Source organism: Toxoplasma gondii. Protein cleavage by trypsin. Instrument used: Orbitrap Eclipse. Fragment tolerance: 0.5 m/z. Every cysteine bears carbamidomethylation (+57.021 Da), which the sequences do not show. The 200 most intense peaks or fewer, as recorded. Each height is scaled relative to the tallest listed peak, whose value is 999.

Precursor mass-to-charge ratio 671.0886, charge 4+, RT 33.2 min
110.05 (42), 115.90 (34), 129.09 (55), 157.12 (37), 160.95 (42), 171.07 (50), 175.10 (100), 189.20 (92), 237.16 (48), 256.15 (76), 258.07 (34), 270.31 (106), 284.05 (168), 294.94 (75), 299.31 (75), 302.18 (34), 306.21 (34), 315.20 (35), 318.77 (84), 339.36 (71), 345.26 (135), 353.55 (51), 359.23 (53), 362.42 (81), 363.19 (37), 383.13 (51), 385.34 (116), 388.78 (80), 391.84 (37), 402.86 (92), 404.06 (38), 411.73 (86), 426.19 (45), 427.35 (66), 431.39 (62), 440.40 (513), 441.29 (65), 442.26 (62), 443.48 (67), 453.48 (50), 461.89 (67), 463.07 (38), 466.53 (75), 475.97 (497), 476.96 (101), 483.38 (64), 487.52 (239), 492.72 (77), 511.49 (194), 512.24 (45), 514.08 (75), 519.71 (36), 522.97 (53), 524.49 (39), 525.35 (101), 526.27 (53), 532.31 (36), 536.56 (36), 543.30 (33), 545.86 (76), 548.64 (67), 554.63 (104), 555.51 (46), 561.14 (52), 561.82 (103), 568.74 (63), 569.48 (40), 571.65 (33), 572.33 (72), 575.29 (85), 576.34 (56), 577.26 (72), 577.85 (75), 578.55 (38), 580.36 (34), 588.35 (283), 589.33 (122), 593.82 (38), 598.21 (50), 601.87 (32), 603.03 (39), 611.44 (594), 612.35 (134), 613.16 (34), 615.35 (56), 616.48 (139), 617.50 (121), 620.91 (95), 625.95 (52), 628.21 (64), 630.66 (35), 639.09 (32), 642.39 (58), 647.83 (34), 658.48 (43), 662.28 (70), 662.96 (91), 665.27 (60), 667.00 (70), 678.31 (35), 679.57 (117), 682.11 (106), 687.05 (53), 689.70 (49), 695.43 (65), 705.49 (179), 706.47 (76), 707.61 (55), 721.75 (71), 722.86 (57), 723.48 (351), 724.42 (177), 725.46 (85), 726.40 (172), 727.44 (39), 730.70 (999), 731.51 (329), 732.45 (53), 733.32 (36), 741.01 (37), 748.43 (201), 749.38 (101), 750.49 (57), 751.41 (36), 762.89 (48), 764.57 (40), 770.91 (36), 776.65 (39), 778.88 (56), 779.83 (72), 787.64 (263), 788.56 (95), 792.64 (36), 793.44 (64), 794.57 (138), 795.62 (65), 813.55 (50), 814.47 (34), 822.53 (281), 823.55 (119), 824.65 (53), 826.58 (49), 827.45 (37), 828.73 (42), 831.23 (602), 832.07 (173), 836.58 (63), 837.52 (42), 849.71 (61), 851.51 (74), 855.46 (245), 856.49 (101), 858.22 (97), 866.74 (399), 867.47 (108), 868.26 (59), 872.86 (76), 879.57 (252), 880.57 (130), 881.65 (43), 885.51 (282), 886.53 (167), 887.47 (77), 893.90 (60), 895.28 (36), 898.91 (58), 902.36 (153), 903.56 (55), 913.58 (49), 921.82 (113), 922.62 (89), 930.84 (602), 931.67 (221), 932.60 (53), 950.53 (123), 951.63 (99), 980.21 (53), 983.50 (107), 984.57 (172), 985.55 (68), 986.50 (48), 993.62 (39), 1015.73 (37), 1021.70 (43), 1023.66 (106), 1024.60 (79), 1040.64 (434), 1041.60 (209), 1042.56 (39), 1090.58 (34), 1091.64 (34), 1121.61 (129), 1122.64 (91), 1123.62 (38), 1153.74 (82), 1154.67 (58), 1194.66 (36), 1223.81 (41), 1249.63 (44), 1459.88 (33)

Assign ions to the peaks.
175.10 (y1), 588.35 (y6), 748.43 (y7), 885.51 (y8), 984.57 (y9), 1121.61 (y10), 1249.63 (y11), 682.11 (y12^2), 1459.88 (y13), 730.70 (y13^2), 487.52 (y13^3), 787.64 (y14^2), 525.35 (y14^3), 831.23 (y15^2), 866.74 (y16^2), 902.36 (y17^2), 930.84 (y18^2), 620.91 (y18^3), 1023.66 (y20^2), 189.20 (b2), 345.26 (b3), 270.31 (b5^2), 318.77 (b6^2), 723.48 (b7), 362.42 (b7^2), 822.53 (b8), 411.73 (b8^2), 879.57 (b9), 440.40 (b9^2), 950.53 (b10), 475.97 (b10^2), 1021.70 (b11), 511.49 (b11^2), 867.47 (y8-H2O), 705.49 (b7-H2O), 794.57 (a8), 554.63 (y15^3 or b12^2), 589.33 (y6 13C), 724.42 (b7 13C), 749.38 (y7 13C), 823.55 (b8 13C), 880.57 (b9 13C), 886.53 (y8 13C), 985.55 (y9 13C), 1122.64 (y10 13C)

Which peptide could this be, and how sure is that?
1. STRPPPSVGAASNPLQHVHCPSAASR - very strong